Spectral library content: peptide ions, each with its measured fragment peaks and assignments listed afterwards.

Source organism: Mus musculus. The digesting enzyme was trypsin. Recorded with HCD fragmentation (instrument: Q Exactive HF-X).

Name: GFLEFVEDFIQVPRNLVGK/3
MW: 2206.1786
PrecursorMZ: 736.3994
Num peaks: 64
173.081 8
177.102 60 a2
201.123 6 int. VE-CO
204.134 25 y2
205.097 52 b2
215.140 16 int. LE-CO
219.149 18 int. FV-CO
229.119 7 int. VE
233.164 8 int. FL-CO
242.149 6 int. IQ
243.134 37 int. LE
245.077 7 int. ED
247.145 11 int. FV
249.124 8 int. EF-CO
261.160 5 int. FL
273.160 9
277.117 12 int. EF
303.203 9 y3
307.145 5
318.181 30 b3
334.140 6
341.218 7 int. IQV
344.146 10 int. VED
358.176 7 int. EFV-H2O
376.186 9 int. EFV
390.201 13 int. FLE
392.143 14 int. EDF
419.228 7 a4
447.224 11 b4
487.219 6
491.213 13 int. FVED
549.270 5
562.349 7 y10 2+
566.299 6
602.253 5
604.302 5
610.286 5
633.287 6
635.886 19 y11 2+
655.388 6
693.399 21 y12 2+
732.351 7
748.915 6 y13-H2O 2+
749.407 5 y13-NH3 2+
751.370 7
757.918 42 y13 2+
783.483 100 y7
807.456 34 y14 2+
880.989 36 y15 2+
882.549 35 y8
916.494 5
936.490 6
945.510 22 y16 2+
993.583 11 y9-NH3
1002.050 5 y17 2+
1002.554 8 y17 2+ iso1
1010.612 52 y9
1123.697 26 y10
1270.772 12 y11
1271.757 7
1311.693 7
1385.792 11 y12
1514.834 15 y13
1515.814 8
Certainty: 99%

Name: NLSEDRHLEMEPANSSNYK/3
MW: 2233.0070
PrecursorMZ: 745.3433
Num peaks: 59
155.118 10
158.753 6
175.119 10
183.111 10
200.139 67 a2
211.108 7 b2-NH3
217.738 10
226.117 6
228.133 18 b2
261.090 8 int. EM
283.140 10 int. PAN
300.063 9
301.058 10
310.177 7 y2
357.065 6
360.027 7
406.982 9
426.702 18 b7 2+
440.710 28 y8 2+
469.241 7
483.245 9 b8 2+
483.740 7
511.250 6 y4
539.258 7 b9-NH3 2+
547.764 32 b9 2+
598.278 9 y5
613.282 9 b10 2+
653.345 9
677.807 29 b11 2+
709.876 8
713.333 11
715.315 7
720.844 8
724.361 8
727.859 13
728.109 12
728.347 18
734.335 6
736.859 10
737.619 15
737.858 15
738.116 21
741.365 21
783.362 19 y7
819.382 7
832.328 8
852.389 17 b7
880.412 100 y8
882.399 8
896.401 9
960.429 9 y16 2+
960.915 12
965.467 11 b8
995.439 10 y17-NH3 2+
1003.946 51 y17 2+
1127.470 17
1140.486 14 y10
1354.586 20 b11
1904.308 8
Certainty: 99%

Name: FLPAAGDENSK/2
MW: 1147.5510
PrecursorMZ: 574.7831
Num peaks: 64
84.045 9 immonium E-H2O
84.081 32 immonium K-NH3
86.097 100 immonium L/I
102.055 8 immonium E
110.072 42
120.081 67 immonium F
129.102 73 y1-H2O
130.086 18 y1-NH3
136.076 17
141.102 28
147.113 33 y1
157.133 46
169.097 29
175.119 22
185.128 30
186.063 7
193.097 8
199.180 10
200.139 8
216.915 17
228.134 6
232.141 6
233.165 42 a2
240.133 12 int. PAA
242.150 12
245.131 9
249.123 27
260.196 15
261.159 10 b2
267.115 6
277.118 18
294.147 9
315.206 7
316.169 23
331.235 10
377.220 10
407.229 6
434.254 7
444.706 79 y9 2+
477.232 7 y4
482.750 10
513.291 9
518.273 14
530.251 9
531.308 23
532.305 7
542.287 6
544.288 9
557.282 17
558.276 6
581.337 7
645.335 8
649.276 12 y6
671.349 8
680.408 6
720.315 36 y7
744.402 14
791.351 24 y8
872.406 10
888.397 20 y9
900.486 11
964.503 12
971.521 6
1035.536 10
Certainty: 99%

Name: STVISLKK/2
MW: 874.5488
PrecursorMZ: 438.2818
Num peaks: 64
70.066 22
72.081 16 immonium V
84.045 8
84.081 30 immonium K-NH3
86.097 100 immonium L/I
87.056 4
88.040 5
101.071 7
102.055 13
104.053 12
110.071 5
112.087 5
116.070 7
120.081 21
129.102 56 y1-H2O
130.086 15 y1-NH3
131.027 5
136.076 47
143.081 7
147.113 23 y1
157.133 5
159.023 11
161.092 7 a2
171.076 4 b2-H2O
173.128 6
175.119 22
177.100 6
181.096 5
183.112 6
185.055 7
187.144 4
189.068 7
189.086 10 b2
201.123 14
203.065 6
212.138 4
215.139 11
217.648 12
226.117 5
228.639 6
229.117 4
231.061 7
242.149 4
242.186 4
251.102 14
260.638 4
261.154 7
270.145 5 b3-H2O
275.207 4 y2
294.180 7
304.161 4
318.184 4
333.184 4
353.230 5
431.270 7
475.321 4 y4
504.277 6
519.802 6
542.244 6
588.410 4 y5
618.313 5
632.335 5
635.362 4
746.387 4
Certainty: 95%